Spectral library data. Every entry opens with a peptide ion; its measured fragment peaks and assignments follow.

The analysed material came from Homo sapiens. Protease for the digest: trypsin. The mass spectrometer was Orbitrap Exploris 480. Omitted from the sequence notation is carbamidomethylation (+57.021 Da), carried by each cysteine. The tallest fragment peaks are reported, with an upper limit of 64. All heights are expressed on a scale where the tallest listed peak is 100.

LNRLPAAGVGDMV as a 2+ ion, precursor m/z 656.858
120.081 7
129.102 18
134.341 7
136.076 12
138.935 7
141.104 8
175.119 14
219.077 8
226.443 100
226.474 12
249.127 14 y_2+
339.707 6
384.239 11 b_3+
396.230 6
397.240 13 b_8++
446.779 8 b_9++
497.318 12 b_4+
532.802 8 b_11++
562.299 10
562.796 10
627.240 10
665.407 11 b_6+
736.448 15 b_7+
750.917 10
759.402 11
793.472 19 b_8+
892.547 16 b_9+
1064.589 42 b_11+
Est. probability: 0.99